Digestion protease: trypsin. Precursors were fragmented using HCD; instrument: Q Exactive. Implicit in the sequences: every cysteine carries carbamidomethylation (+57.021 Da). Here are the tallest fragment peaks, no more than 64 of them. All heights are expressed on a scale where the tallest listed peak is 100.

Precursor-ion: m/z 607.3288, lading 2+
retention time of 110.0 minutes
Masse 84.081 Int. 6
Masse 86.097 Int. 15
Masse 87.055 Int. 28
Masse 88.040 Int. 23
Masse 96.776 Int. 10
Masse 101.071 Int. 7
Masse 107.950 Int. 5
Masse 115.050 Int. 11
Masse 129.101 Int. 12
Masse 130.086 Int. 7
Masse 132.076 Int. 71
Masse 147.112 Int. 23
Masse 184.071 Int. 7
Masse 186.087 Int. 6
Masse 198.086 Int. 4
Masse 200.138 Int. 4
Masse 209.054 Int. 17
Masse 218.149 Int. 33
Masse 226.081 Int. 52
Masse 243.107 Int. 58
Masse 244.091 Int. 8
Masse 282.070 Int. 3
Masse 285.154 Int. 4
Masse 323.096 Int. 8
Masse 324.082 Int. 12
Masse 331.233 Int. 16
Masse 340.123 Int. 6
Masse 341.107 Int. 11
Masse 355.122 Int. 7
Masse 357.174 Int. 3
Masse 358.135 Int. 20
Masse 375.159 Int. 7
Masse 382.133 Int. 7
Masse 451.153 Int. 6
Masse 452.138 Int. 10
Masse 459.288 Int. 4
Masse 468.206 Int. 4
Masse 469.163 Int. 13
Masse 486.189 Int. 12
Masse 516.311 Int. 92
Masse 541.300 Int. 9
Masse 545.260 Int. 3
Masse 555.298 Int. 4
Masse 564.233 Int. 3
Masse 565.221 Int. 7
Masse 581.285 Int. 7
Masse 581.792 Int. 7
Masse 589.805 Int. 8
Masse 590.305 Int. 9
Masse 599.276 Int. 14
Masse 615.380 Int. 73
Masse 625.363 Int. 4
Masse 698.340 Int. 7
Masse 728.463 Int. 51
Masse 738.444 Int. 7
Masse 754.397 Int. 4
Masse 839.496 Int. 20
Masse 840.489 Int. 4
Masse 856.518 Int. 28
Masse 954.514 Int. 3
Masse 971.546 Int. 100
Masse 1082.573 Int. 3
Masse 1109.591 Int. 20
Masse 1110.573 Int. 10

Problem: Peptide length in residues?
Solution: Number of residues: 11.

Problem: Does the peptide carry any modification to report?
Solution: No.

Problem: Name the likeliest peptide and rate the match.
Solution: NQDQLVGQIAK 0.99

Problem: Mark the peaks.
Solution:
84.081  Imm-K-NH3
86.097  Imm-L/I
87.055  a1
88.040  Imm-D
101.071  Imm-Q
129.101  y1-H2O
130.086  y1-NH3
147.112  y1
186.087  internal-GQ
200.138  y2-H2O
218.149  y2
226.081  b2-NH3
243.107  b2
244.091  internal-QD
285.154  internal-VGQ
331.233  y3
340.123  b3-H2O
341.107  b3-NH3
357.174  internal-DQL
358.135  b3
459.288  y4
469.163  b4-NH3
486.189  b4
516.311  y5
541.300  y10-H2O²⁺
599.276  b5
615.380  y6
698.340  b6
728.463  y7
839.496  y8-NH3
856.518  y8
954.514  y9-NH3
971.546  y9
1082.573  y10-NH3

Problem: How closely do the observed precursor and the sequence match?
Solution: Calculated m/z 607.3304 implies an error of -2.6 ppm.

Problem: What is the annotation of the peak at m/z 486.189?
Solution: The ion b4 gives the peak at m/z 486.189; it corresponds to the first 4 residues (NQDQ), charge 1+.

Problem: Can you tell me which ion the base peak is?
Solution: Peak m/z 971.546 -> y9: the last 9 residues (DQLVGQIAK), charge 1+.

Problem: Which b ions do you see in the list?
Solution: b2, b3, b4, b5 and b6.